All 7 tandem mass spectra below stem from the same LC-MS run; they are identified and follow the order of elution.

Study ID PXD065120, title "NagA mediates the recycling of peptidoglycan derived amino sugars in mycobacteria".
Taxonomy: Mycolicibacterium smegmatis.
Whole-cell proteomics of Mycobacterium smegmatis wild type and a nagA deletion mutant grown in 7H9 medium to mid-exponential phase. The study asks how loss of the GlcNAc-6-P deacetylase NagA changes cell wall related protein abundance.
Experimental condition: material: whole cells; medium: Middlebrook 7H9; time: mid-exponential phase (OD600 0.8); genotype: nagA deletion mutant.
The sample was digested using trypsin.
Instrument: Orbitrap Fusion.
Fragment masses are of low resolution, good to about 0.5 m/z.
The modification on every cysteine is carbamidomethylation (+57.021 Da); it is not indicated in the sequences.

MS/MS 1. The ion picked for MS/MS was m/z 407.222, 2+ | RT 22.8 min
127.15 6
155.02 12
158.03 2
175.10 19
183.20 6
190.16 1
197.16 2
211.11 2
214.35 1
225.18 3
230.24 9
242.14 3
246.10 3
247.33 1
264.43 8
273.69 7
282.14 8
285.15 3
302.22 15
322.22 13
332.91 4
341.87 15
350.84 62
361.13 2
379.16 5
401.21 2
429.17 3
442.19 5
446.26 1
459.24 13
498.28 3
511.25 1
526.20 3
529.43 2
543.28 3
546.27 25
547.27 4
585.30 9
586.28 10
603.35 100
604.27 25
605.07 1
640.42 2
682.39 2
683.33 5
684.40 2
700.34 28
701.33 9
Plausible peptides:
1. LPGSHFR (confidence 0.99)
Matched intensity: 80%
Protein: Phosphoribosylamine--glycine ligase (purD, I7GFT2)
Protein's organism: Mycolicibacterium smegmatis
Peak assignments: 603.35 -> y5 | 350.84 -> y6++ | 700.34 -> y6 | 546.27 -> y4 | 604.27 -> y5 M+1 | 175.10 -> y1 | 341.87 -> y6-H2O++ | 302.22 -> y5++ | 459.24 -> y3 | 322.22 -> y2 | 586.28 -> y5-NH3 | 701.33 -> y6 M+1 | 585.30 -> y5-H2O | 273.69 -> y4++ | 183.20 -> a2 | 442.19 -> y3-NH3 | 683.33 -> y6-NH3 | 547.27 -> y4 M+1 | 682.39 -> y6-H2O | 684.40 -> y6-NH3 M+1

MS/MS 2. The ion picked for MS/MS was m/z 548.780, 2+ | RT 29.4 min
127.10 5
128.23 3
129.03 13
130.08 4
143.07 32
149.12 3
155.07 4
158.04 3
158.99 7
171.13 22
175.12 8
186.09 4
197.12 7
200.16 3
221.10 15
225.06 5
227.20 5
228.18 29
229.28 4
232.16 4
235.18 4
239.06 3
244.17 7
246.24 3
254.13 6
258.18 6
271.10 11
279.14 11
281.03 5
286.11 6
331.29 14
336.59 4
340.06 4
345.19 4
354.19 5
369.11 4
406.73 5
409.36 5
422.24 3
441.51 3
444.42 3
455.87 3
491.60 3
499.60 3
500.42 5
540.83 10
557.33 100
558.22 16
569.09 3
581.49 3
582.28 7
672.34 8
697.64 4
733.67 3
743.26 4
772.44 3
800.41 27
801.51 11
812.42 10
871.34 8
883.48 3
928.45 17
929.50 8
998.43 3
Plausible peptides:
1. VWDDHVVAR (confidence 0.90)
Matched intensity: 13%
Protein: 3-isopropylmalate dehydratase large subunit (leuC, A0QUY9)
Protein's organism: Mycolicibacterium smegmatis
Peak assignments: 228.18 -> y2-H2O | 175.12 -> y1 | 158.99 -> immonium W | 258.18 -> a2 | 286.11 -> b2 | 345.19 -> y3 | 158.04 -> y1-NH3 | 246.24 -> y2 | 581.49 -> y5 | 444.42 -> y4

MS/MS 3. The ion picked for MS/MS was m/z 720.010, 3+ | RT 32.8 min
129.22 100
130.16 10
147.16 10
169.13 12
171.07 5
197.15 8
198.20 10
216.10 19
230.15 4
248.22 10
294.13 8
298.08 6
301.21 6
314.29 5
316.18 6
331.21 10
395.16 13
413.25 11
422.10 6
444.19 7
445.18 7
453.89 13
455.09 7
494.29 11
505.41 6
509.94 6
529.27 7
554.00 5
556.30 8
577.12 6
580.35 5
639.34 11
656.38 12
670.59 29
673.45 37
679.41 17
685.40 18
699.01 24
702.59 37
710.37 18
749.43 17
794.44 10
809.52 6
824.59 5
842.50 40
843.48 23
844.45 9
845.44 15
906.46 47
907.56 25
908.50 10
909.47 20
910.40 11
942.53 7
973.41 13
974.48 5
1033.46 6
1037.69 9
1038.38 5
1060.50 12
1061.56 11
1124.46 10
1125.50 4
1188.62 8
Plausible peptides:
1. DM[+15.9949]RFEVDQSKPVSEVM[+15.9949]TK (confidence 0.99)
Matched intensity: 37%
Protein: Inosine-5'-monophosphate dehydrogenase (guaB, I7G4D6)
Protein's organism: Mycolicibacterium smegmatis
Peak assignments: 129.22 -> y1-H2O | 906.46 -> y8 | 907.56 -> y8 M+1 | 909.47 -> b7 | 710.37 -> y6 | 453.89 -> y8++ | 395.16 -> y3 | 494.29 -> y4 | 910.40 -> b7 M+1 | 248.22 -> y2 | 794.44 -> b6 | 147.16 -> y1 | 198.20 -> y3++ | 1124.46 -> b9 | 809.52 -> y7 | 1125.50 -> b9 M+1 | 230.15 -> y2-H2O

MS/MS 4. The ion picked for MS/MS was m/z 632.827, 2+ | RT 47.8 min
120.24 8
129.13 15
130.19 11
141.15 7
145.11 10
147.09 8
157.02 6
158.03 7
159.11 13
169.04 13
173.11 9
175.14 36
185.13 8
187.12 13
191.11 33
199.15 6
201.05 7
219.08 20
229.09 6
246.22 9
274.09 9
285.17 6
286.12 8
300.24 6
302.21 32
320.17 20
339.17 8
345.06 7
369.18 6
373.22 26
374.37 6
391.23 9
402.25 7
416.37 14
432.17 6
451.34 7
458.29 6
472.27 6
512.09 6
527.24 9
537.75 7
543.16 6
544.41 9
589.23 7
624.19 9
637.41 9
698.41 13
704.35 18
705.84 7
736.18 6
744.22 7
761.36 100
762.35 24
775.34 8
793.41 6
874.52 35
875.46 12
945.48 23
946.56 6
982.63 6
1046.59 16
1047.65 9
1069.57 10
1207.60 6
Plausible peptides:
1. AFTAIGCQGLAR (confidence 0.99)
Matched intensity: 60%
Protein: D-alanine--D-alanine ligase (ddl, A0QUZ7)
Protein's organism: Mycolicibacterium smegmatis
Peak assignments: 761.36 -> y7 | 175.14 -> y1 | 874.52 -> y8 | 191.11 -> a2 | 302.21 -> b3-H2O | 373.22 -> b4-H2O | 762.35 -> y7 M+1 | 945.48 -> y9 | 320.17 -> b3 | 219.08 -> b2 | 704.35 -> y6 | 1046.59 -> y10 | 416.37 -> y4 | 875.46 -> y8 M+1 | 1047.65 -> y10 M+1 | 544.41 -> y5 | 246.22 -> y2 | 527.24 -> y5-NH3 | 391.23 -> b4 | 201.05 -> b2-H2O | 158.03 -> y1-NH3 | 229.09 -> y2-NH3 | 374.37 -> b4-H2O M+1 | 946.56 -> y9 M+1

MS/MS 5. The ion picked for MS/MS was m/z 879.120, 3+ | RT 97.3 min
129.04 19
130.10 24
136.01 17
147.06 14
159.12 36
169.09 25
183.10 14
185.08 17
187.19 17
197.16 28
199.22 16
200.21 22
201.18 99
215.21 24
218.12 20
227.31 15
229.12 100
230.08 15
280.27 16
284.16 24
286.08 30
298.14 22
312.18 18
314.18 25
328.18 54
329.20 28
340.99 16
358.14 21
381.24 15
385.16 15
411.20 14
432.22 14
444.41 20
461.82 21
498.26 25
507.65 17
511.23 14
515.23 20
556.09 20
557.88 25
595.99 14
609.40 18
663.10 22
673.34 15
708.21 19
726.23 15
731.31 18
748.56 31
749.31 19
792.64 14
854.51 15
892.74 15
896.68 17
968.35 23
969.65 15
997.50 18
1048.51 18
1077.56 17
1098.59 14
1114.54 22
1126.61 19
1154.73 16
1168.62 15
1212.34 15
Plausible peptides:
1. DLVVDTPVTLSPEDSVSDANALLHK (confidence 0.90)
Matched intensity: 31%
Protein: GMP reductase (guaB1, A0QYE8)
Protein's organism: Mycolicibacterium smegmatis
Peak assignments: 229.12 -> b2 | 201.18 -> a2 | 328.18 -> b3 | 748.56 -> y14++ | 130.10 -> y1-NH3 | 284.16 -> y2 | 968.35 -> y9 | 129.04 -> y1-H2O | 997.50 -> y19++ | 1154.73 -> y11 or y22++ | 199.22 -> y3++ | 147.06 -> y1

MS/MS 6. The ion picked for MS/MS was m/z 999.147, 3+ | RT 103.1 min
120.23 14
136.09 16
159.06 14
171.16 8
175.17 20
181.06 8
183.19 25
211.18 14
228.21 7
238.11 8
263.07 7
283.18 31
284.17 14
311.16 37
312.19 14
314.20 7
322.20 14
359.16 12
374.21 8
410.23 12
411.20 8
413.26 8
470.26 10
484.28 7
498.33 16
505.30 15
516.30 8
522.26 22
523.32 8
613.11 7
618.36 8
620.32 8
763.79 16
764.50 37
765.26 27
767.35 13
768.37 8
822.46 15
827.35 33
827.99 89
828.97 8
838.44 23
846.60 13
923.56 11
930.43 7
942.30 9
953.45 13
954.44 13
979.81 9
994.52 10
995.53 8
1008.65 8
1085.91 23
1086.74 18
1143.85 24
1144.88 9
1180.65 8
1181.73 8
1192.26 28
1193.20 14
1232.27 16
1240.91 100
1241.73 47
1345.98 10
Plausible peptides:
1. YFVVTQWESEEAFQAWATGPAIEAHK (confidence 0.90)
Matched intensity: 18%
Protein: Antibiotic biosynthesis monooxygenase (MSMEI_5928, I7GFE7)
Protein's organism: Mycolicibacterium smegmatis
Peak assignments: 311.16 -> b2 | 283.18 -> a2 | 136.09 -> immonium Y | 763.79 -> y14++ | 822.46 -> y8 | 159.06 -> immonium W | 120.23 -> immonium F | 410.23 -> b3 | 923.56 -> y9 | 994.52 -> y10 | 995.53 -> y10 M+1 | 1180.65 -> y11 | 484.28 -> y4

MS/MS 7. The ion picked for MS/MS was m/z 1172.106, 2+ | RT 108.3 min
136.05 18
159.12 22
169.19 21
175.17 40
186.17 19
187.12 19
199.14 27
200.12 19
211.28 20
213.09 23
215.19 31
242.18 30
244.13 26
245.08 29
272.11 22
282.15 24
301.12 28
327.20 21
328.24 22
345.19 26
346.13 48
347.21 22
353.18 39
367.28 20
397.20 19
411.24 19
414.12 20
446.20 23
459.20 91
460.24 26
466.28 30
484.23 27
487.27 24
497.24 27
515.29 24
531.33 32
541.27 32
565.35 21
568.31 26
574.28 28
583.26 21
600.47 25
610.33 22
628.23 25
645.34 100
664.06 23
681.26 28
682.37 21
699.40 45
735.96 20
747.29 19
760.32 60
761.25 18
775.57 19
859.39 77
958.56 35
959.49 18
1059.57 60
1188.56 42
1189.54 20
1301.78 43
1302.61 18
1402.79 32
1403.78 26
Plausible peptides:
1. LTDQGLALETIETVVDADIGNR (confidence 0.99)
Matched intensity: 54%
Protein: SEC-C motif domain protein (MSMEI_1247, I7FFT2)
Protein's organism: Mycolicibacterium smegmatis
Peak assignments: 645.34 -> y6 | 459.20 -> y4 | 859.39 -> y8 | 1059.57 -> y10 | 760.32 -> y7 | 346.13 -> y3 | 699.40 -> b7 | 1301.78 -> y12 | 1188.56 -> y11 | 175.17 -> y1 | 958.56 -> y9 | 1402.79 -> y13 | 215.19 -> b2 | 574.28 -> y5 | 497.24 -> b5-H2O | 1403.78 -> y13 M+1 | 460.24 -> y4 M+1 | 628.23 -> b6 or y6-NH3 | 515.29 -> b5 | 487.27 -> a5 | 328.24 -> y3-H2O | 610.33 -> b6-H2O | 272.11 -> y2-NH3 | 1189.54 -> y11 M+1 | 761.25 -> y7 M+1 | 959.49 -> y9 M+1 | 1302.61 -> y12 M+1